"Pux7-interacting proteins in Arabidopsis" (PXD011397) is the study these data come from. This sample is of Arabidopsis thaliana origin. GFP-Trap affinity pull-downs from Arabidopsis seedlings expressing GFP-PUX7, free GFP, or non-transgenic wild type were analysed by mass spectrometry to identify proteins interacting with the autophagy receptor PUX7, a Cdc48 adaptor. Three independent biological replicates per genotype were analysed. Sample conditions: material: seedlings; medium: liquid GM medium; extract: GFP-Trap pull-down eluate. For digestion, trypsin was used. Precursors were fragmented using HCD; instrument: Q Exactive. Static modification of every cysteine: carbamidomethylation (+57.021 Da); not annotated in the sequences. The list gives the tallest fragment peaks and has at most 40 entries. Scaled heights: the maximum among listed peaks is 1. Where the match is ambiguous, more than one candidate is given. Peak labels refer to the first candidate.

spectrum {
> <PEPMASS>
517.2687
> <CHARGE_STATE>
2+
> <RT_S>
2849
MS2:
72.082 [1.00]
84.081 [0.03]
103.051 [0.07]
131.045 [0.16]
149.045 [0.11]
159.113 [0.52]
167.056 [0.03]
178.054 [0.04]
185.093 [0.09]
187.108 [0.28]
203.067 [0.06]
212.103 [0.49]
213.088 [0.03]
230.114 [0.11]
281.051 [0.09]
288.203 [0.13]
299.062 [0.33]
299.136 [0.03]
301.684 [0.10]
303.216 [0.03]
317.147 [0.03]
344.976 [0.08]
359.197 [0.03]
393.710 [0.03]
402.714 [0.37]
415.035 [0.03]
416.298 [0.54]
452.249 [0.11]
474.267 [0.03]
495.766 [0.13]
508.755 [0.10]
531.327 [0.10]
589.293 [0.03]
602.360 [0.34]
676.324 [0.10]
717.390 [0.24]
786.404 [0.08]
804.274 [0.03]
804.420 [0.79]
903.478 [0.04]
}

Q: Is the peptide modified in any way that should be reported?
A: Modified: yes (carbamylation on the N-terminus).

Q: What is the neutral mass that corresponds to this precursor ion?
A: The neutral mass is 1032.523 Da, from (m/z − 1.00728) × 2.

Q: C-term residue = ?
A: Lysine (K)

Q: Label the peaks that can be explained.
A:
72.082	imm. V
804.420	y(7)+
416.298	y(3)+
159.113	int(VS-CO)
212.103	b(2)-H2O+
402.714	y(7)++
602.360	y(5)+
187.108	int(VS)
717.390	y(6)+
131.045	b(1)+
452.249	y(8)++
230.114	b(2)+
301.684	y(5)++
531.327	y(4)+
508.755	parent-NH3++
786.404	y(7)-H2O+
103.051	a(1)+
203.067	int(SD)
359.197	y(6)++
317.147	b(3)+
393.710	y(7)-H2O++
84.081	imm. K-NH3
299.136	b(3)-H2O+
303.216	y(2)+

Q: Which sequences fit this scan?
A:
#1 (carb)-SVSDADIRK, 85%
#2 something unlisted, 15%